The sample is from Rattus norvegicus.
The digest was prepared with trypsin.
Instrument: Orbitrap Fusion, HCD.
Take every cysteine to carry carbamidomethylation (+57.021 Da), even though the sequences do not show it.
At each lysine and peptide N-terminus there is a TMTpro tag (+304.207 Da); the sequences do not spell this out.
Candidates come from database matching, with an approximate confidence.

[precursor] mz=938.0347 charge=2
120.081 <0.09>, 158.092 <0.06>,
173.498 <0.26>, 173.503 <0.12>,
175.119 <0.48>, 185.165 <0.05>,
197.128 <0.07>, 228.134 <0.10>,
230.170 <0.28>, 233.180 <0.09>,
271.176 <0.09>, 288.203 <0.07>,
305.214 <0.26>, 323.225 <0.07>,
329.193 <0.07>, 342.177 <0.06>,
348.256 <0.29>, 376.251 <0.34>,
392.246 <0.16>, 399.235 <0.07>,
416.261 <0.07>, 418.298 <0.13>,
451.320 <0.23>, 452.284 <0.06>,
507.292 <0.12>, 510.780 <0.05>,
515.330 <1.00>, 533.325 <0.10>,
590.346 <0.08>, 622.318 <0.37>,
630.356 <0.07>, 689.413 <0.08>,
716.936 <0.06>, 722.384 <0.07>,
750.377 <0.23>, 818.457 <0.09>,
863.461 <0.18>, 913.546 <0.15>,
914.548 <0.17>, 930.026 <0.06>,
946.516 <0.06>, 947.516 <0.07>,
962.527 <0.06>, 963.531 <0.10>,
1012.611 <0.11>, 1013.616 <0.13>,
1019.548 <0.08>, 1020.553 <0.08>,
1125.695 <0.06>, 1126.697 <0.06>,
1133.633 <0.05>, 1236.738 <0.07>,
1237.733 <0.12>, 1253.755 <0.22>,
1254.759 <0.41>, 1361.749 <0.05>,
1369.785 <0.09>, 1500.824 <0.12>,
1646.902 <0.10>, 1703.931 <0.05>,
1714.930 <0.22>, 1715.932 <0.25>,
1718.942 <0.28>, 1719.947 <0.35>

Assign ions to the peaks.
y(1)-NH3+ = 158.092; y(1)+ = 175.119; internal VQ = 228.134; y(2)-NH3+ = 271.176; y(2)+ = 288.203; tag ion = 305.214; a(1)+ = 348.256; b(1)+ = 376.251; y(3)-NH3+ = 399.235; y(3)+ = 416.261; b(2)+ = 507.292; y(4)+ = 515.330; b(3)+ = 622.318; y(5)+ = 630.356; a(4)+ = 722.384; b(4)+ = 750.377; b(5)+ = 863.461; y(8)+ = 913.546; y(8)+ M+1 = 914.548; b(6)+ = 962.527; y(9)+ = 1012.611; y(9)+ M+1 = 1013.616; b(7)+ = 1019.548; b(7)+ M+1 = 1020.553; y(10)+ = 1125.695; y(10)+ M+1 = 1126.697; y(11)-NH3+ = 1236.738; y(11)+ = 1253.755

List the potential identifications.
AMDQLVGLLDVQLR
Assignment confidence: confident